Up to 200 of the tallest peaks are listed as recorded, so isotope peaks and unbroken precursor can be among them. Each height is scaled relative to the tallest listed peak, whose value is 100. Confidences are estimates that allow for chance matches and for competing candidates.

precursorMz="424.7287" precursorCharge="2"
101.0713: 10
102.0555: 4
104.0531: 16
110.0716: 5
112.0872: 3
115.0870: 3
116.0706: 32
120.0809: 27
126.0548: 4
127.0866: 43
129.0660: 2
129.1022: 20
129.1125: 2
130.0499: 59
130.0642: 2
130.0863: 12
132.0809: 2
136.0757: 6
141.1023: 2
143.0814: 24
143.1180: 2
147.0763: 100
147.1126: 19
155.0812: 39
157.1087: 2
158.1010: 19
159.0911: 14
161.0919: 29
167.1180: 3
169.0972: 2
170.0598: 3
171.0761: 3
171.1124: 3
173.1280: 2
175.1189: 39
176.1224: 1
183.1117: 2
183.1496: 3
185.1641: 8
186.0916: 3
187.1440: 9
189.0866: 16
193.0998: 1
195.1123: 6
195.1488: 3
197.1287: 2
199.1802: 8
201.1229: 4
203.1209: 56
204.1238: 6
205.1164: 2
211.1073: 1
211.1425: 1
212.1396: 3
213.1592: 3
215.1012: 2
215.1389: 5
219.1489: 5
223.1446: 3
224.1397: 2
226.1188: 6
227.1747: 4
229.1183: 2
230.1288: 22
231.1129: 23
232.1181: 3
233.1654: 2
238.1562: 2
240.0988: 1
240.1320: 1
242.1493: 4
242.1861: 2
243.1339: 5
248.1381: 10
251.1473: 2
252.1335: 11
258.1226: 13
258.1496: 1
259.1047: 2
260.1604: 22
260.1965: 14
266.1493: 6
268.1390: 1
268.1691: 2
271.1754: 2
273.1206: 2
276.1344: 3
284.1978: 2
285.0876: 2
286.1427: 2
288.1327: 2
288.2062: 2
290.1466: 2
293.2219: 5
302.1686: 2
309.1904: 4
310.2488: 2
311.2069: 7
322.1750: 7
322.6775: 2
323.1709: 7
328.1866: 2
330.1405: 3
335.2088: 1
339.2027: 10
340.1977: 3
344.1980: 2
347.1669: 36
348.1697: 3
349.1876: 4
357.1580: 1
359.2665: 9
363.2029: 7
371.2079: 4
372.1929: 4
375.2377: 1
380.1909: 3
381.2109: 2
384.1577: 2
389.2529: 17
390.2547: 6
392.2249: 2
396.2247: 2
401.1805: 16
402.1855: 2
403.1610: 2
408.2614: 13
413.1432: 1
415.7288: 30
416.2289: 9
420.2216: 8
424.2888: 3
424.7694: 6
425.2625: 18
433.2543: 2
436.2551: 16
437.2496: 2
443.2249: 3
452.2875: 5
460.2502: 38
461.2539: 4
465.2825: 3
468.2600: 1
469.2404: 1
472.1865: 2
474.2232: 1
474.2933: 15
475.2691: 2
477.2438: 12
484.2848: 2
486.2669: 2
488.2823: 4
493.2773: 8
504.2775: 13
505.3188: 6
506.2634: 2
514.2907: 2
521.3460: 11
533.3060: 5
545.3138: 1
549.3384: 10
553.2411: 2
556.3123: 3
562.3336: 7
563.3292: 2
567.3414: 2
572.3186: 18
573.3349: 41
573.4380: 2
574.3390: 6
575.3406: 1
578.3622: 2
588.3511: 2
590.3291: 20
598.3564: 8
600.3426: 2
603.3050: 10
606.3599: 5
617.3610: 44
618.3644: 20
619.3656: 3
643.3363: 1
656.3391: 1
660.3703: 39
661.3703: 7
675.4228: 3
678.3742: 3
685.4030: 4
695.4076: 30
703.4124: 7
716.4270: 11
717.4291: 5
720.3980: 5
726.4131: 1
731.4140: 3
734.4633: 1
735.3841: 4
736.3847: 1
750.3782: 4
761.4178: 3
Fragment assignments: 129.1022 y1-18, 130.0863 y1-17, 147.1126 y1, 159.0911 W immonium, 161.0919 a2, 171.0761 b2-18, 189.0866 b2, 242.1861 y2-18, 260.1965 y2, 322.1750 y5-17^2+, 322.6775 y5-17^2+ isotope, 347.1669 a3, 348.1697 a3 isotope, 357.1580 b3-18, 359.2665 y3, 381.2109 y6^2+, 472.1865 b4-18, 474.2933 y4, 660.3703 y5, 661.3703 y5 isotope, 761.4178 y6
Likeliest peptide: STWDVIK (near certain, 99%)
Mods: none | Theoretical neutral mass: 847.4440 Da | Error: -1.3 ppm | Explained intensity: 15% | Cleavages seen: 6 of 6 | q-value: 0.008 | Order not fixed by the main ion series: none
Probably co-isolated: GPPPAGLLQ (2+), giving 147.0763 y1, 155.0812 b2, 252.1335 b3, 260.1604 y2, 349.1876 b4, 420.2216 b5, 477.2438 b6, 590.3291 b7, 598.3564 y6, 695.4076 y7, 703.4124 b8

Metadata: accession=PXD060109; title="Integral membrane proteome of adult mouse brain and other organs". The origin of the sample is Mus musculus. The digestion used trypsin.